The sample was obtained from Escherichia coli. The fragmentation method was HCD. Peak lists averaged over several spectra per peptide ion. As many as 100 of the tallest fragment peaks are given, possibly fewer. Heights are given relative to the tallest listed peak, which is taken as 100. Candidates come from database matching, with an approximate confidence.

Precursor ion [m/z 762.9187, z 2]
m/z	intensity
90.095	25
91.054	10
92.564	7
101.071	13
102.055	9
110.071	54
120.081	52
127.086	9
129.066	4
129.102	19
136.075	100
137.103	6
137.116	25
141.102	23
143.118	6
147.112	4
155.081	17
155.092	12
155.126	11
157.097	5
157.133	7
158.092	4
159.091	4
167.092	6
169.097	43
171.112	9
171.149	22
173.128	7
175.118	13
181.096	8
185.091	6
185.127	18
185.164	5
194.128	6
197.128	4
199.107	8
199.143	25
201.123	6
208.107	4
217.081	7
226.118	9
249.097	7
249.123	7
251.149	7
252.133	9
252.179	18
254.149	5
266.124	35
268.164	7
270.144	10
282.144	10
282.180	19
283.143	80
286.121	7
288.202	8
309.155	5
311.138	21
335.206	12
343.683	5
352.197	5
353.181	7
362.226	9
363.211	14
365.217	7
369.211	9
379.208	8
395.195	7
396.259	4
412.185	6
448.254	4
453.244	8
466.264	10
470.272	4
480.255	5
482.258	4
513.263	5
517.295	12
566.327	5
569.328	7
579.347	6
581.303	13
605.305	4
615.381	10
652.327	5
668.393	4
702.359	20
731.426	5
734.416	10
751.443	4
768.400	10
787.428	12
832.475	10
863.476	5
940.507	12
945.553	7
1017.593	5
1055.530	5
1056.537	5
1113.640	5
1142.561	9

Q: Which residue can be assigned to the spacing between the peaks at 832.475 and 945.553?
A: The two peaks differ by 113.078; this matches leucine or isoleucine (L/I), residue mass 113.084.

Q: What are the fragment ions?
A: 101.071 (imm Q), 110.071 (imm H), 120.081 (imm F), 136.075 (imm Y), 137.116 (y1-H2O), 155.126 (y1), 252.133 (int(TPA-H2O)), 252.179 (y2), 270.144 (int(TPA)), 282.180 (int(PAL)), 283.143 (a2), 311.138 (b2), 352.197 (int(TIH)), 362.226 (y3-H2O), 363.211 (y3-NH3), 379.208 (int(IHQ)), 412.185 (b3), 453.244 (int(TTIH)), 480.255 (int(TIHQ)), 517.295 (y4), 731.426 (y6), 832.475 (y7), 945.553 (y8), 1113.640 (y10)

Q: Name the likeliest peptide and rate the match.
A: YFTPALTTIHQPK[Label:13C(6)15N(2)] [99%]

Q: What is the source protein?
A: HTH-type transcriptional repressor PurR (purR, P0ACP7), residues 282 to 294.